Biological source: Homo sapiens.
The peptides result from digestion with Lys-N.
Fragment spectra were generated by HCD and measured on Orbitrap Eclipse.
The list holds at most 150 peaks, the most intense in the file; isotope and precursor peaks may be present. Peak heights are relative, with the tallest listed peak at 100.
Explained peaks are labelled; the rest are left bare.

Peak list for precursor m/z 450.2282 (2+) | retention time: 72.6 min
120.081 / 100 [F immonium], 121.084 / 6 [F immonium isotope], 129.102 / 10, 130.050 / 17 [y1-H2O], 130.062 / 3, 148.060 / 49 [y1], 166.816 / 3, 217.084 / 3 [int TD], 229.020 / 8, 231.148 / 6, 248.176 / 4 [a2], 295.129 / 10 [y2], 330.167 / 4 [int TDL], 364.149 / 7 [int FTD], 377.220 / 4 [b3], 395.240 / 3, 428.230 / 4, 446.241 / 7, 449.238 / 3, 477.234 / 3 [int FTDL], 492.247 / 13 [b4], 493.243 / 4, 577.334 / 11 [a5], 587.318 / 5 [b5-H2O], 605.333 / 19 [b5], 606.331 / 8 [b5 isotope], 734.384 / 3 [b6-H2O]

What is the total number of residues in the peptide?
Its length is 7 residues.

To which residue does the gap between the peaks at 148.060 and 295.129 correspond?
That is a gap of 147.069, so it matches phenylalanine (F) (residue mass 147.068).

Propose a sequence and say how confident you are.
KFTDLFE
Est. probability: 0.98

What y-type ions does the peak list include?
y1 and y2.

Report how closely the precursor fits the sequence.
The deviation from the calculated m/z of 450.2291 is -2.0 ppm.

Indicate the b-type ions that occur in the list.
b3, b4 and b5.

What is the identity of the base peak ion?
Assignment for m/z 120.081: F immonium, i.e. the immonium ion of phenylalanine.